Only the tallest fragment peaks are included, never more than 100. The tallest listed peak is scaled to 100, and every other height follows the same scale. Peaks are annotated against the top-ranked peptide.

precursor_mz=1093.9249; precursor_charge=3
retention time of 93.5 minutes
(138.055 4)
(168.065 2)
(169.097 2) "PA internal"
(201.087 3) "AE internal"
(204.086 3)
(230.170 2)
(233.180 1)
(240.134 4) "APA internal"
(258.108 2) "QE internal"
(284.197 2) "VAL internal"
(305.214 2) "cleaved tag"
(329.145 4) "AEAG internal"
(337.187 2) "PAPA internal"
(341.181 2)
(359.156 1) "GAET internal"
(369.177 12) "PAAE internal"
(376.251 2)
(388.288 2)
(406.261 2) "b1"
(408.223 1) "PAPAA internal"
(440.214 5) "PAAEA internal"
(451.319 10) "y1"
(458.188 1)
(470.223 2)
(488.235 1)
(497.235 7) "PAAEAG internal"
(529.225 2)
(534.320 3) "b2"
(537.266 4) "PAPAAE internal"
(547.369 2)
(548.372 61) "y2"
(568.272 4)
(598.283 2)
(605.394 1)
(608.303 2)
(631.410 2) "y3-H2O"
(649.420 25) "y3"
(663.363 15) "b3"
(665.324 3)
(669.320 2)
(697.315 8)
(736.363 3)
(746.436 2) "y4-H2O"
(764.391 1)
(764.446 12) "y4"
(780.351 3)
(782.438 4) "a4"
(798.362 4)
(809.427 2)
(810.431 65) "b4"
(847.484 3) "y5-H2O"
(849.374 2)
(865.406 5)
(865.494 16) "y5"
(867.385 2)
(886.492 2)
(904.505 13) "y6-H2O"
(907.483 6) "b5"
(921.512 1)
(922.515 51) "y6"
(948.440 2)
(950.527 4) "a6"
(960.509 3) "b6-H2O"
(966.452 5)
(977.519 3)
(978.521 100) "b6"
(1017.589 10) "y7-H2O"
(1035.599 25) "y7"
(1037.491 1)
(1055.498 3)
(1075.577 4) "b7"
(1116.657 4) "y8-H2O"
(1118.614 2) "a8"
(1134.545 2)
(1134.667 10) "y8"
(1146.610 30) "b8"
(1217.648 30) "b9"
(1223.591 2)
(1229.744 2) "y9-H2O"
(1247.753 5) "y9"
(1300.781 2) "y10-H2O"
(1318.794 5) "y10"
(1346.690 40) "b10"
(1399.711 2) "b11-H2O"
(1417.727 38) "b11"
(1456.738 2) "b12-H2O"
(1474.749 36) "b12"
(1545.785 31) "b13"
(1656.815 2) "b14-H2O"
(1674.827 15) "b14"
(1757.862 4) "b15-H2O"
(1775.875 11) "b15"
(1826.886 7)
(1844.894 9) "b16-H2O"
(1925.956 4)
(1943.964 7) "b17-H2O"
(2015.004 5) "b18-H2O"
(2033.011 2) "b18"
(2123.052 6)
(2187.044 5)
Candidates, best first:
#1 [TMTpro]-TQEFPAPAAEAGAETSVALVLGTDTPK[TMTpro] (99%)
Elemental formula: C133[13C]14H237N31[15N]4O48
Monoisotopic mass: 3278.7531 Da
Bonds covered: 25 of 26
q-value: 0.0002
Protein's organism: Rattus norvegicus
Neutral mass: 3278.753 Da
Order not fixed by the main ion series: S16-V17

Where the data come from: Species: Rattus norvegicus. Conditions of this sample: material: hippocampus; time: aged (70 weeks old at start); tmt mix: ethanol gavage and water gavage rats; fraction: 21. The sample was digested using trypsin. The peptides were measured on Q Exactive HF.